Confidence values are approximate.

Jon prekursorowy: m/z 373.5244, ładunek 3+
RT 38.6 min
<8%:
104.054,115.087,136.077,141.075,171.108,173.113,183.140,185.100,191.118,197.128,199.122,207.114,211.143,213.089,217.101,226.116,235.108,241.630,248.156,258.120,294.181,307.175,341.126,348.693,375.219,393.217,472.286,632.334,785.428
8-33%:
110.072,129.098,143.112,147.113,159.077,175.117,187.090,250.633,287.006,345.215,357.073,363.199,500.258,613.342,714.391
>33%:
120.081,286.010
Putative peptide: FDAATLHTSR (0.99)
Modified residues: none; Formula: C48H75N15O16; Monoisotopic mass: 1117.5516 Da; Error: -0.2 ppm; Residues whose order the peaks leave open: F1-A3, T8-S9
Annotation: 175.117 (y1); 363.199 (y3); 500.258 (y4); 250.633 (y4(2+)); 613.342 (y5); 307.175 (y5(2+)); 714.391 (y6); 785.428 (y7); 393.217 (y7(2+)); 241.630 (y4-H2O(2+)); 348.693 (y6-H2O(2+)); 235.108 (a2); 110.072 (immonium H); 120.081 (immonium F)

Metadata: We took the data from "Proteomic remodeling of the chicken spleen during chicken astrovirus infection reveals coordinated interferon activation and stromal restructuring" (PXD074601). In terms of species, the sample is from Gallus gallus. The sample: strain: specific-pathogen-free White Leghorn; material: spleen; time: 4 days post-infection. Digested with trypsin. These spectra were measured on Q Exactive.